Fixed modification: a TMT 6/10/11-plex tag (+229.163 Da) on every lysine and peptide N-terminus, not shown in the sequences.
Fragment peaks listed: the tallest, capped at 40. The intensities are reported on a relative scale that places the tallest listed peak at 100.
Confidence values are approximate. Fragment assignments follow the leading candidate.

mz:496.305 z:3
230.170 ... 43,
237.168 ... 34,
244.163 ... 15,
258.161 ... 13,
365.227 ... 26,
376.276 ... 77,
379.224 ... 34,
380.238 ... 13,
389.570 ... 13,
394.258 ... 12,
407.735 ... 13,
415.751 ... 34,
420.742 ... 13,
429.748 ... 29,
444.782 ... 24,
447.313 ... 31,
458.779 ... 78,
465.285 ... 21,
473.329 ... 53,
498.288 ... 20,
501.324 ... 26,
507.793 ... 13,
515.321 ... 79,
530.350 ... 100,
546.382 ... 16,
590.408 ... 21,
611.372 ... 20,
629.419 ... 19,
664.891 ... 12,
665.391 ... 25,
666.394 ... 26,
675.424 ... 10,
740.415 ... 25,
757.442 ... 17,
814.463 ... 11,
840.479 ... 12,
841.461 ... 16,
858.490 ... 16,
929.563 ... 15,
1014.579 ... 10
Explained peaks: y1+ +K 376.276; y2+ +P 473.329; y2++ 237.168; y3+ +G 530.350; y4+ +V 629.419; b2++ +RE 258.161; b4+ +LE 757.442; b4++ 379.224; b5+ +T 858.490; b5++ 429.748; b7+ +VG 1014.579; b7++ 507.793; b2-NH3+ 498.288; b3-NH3+ 611.372; b4-NH3+ 740.415; b5-H2O+ 840.479; b5-NH3+ 841.461; b5-H2O++ 420.742; tag ion 230.170
Sequence: RELETVGPK (99%)
Modified residues: only the fixed ones; Molecular formula: C60[13C]8H117N15[15N]2O19; Monoisotopic mass: 1485.8921 Da; Matched intensity: 52%; Bonds covered: 6 of 8; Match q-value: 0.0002; Protein: RE24907p (Saf-B, Q8IGV1); Protein positions: 72-80; Taxon: Drosophila melanogaster; Residues the ladder does not order: R1-E2, L3-E4

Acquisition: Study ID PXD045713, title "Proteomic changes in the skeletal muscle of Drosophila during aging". The sample was taken from Drosophila melanogaster. Sample details: run type: fraction series; strain: w1118; material: thorax (skeletal muscle), male; mixed conditions: age 1 week and 8 weeks; fraction: 13. Cleavage enzyme: trypsin. Mass spectrometer: Orbitrap Fusion. Fragmentation method: HCD.